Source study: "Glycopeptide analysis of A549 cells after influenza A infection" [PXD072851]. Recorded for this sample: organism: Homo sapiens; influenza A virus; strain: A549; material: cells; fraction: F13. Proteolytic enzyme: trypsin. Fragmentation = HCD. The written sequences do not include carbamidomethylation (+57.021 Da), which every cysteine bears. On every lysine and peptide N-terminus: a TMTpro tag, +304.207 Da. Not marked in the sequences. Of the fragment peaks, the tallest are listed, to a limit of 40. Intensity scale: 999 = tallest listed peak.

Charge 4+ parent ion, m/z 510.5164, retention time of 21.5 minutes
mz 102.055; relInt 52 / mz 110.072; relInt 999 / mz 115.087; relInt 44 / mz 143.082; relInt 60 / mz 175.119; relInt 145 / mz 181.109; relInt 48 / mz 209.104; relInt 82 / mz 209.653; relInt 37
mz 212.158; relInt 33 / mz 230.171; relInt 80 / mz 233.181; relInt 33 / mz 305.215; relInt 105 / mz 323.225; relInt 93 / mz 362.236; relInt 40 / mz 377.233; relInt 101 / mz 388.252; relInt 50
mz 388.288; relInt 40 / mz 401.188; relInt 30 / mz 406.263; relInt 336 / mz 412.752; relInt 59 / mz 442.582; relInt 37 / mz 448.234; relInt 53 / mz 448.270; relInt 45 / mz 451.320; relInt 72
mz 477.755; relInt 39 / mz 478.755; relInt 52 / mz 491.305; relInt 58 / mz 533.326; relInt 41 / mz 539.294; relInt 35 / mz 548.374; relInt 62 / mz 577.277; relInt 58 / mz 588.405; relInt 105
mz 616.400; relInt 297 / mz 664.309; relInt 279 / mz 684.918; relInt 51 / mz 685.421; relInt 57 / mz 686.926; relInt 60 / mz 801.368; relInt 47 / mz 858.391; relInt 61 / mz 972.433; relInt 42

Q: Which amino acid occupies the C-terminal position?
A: Arginine (R).

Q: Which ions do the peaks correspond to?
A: 102.055 (immonium E) | 110.072 (immonium H) | 115.087 (int(AA-CO)) | 143.082 (int(AA)) | 175.119 (y1) | 181.109 (int(HA-CO)) | 209.104 (int(HA)) | 305.215 (tag ion) | 377.233 (b4++) | 401.188 (y6++) | 406.263 (b1) | 412.752 (b5++) | 448.234 (y3) | 448.270 (b6++) | 577.277 (y4) | 588.405 (a3) | 616.400 (b3) | 664.309 (y5) | 801.368 (y6) | 858.391 (y7) | 972.433 (y8)

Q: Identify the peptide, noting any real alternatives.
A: TPIHAAATNGHSECLR - 99%